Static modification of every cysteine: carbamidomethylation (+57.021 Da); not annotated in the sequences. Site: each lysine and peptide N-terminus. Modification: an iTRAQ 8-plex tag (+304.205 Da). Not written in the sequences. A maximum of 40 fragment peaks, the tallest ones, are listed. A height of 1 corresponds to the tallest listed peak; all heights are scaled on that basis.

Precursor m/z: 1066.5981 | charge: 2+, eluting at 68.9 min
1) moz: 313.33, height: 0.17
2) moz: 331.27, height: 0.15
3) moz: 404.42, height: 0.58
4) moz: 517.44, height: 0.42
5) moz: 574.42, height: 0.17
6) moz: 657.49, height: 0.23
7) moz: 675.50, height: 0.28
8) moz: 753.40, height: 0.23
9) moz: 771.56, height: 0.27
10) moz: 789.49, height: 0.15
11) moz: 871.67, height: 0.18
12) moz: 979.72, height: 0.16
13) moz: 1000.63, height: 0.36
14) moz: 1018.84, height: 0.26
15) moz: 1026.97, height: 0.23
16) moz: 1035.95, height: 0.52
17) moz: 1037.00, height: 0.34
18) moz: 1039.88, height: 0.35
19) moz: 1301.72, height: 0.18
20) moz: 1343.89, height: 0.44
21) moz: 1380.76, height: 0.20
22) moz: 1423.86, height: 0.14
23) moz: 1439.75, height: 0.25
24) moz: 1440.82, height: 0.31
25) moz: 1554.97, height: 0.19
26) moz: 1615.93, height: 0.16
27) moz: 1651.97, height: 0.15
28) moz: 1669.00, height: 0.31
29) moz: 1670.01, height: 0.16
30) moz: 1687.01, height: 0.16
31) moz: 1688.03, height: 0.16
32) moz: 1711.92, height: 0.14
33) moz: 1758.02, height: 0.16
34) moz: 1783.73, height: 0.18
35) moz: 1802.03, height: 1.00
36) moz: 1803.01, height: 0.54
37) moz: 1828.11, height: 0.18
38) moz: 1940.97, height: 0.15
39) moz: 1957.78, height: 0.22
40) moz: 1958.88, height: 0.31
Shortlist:
1. VLGTPVETIELTEDRR - 99%
Mods: only the fixed ones
Protein: Multifunctional protein CAD (Cad, A0A8I5ZMM2)
Protein positions: 580-595
Peak assignments: 331.27 y2, 789.49 y6, 1615.93 y14, 404.42 b1, 517.44 b2, 574.42 b3, 675.50 b4, 871.67 b6, 1000.63 b7, 1343.89 b10, 1687.01 b13, 1802.03 b14, 979.72 b15²⁺, 313.33 y2-H2O, 1439.75 y12-H2O, 1440.82 y12-NH3, 1711.92 y15-NH3, 657.49 b4-H2O, 1669.00 b13-H2O, 1670.01 b13-H2O iso1, 1688.03 b13 iso1, 1803.01 b14 iso1

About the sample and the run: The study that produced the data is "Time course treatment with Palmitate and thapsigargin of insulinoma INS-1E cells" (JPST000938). Sampled organism(s): Rattus rattus. The digest was prepared with trypsin. The spectra come from LTQ Orbitrap Velos, and fragmentation was by CID. Expect fragment mass errors of up to 0.5 m/z.